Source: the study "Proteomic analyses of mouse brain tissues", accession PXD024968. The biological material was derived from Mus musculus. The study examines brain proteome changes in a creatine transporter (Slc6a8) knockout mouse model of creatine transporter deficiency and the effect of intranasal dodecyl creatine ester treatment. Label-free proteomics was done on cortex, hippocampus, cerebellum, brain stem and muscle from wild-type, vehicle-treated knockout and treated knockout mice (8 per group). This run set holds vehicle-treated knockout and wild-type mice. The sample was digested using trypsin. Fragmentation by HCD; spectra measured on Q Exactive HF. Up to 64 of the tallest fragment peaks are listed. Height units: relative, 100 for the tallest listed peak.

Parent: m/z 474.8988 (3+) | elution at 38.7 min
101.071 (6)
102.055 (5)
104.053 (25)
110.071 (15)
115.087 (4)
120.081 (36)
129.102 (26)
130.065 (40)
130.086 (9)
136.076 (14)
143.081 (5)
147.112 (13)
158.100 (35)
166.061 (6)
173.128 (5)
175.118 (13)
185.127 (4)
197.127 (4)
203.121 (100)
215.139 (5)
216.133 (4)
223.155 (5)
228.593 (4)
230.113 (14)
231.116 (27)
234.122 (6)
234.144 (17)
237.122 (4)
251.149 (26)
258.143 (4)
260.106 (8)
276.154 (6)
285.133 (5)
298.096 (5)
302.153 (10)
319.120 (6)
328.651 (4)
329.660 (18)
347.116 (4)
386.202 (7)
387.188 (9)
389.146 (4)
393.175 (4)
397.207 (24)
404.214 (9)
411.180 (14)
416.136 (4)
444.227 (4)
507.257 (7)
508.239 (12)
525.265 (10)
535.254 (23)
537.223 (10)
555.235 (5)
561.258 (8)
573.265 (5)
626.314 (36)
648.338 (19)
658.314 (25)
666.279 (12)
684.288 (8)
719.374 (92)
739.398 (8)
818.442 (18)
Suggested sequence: LHC(+57.02)WSLTQYSK, 0.99
Mass error: -1.1 ppm; Intensity explained: 29%; Bond coverage: 8 of 10; From protein: Glycogenin-1 (Gyg1, Q9R062); Taxon: Mus musculus; Neutral mass: 1421.675 Da; Order not fixed by the main ion series: L1-H2, W4-S5
Ion assignments:
147.11,y(1)+
234.14,y(2)+
397.21,y(3)+
525.27,y(4)+
626.31,y(5)+
739.40,y(6)+
251.15,b(2)+
411.18,b(3)+
684.29,b(5)+
129.10,y(1)-H2O+
130.09,y(1)-NH3+
216.13,y(2)-H2O+
507.26,y(4)-H2O+
508.24,y(4)-NH3+
666.28,b(5)-H2O+
223.16,a(2)+
393.18,int TQY
101.07,immonium Q
110.07,immonium H
136.08,immonium Y
Probably co-isolated: MVALMQEK, charge 2, m/z 475.24; its peaks: b(2)+ 231.12, y(2)+ 276.15, b(3)+ 302.15, y(3)+ 404.21, y(4)+ 535.25, y(5)+ 648.34, y(6)+ 719.37, y(7)+ 818.44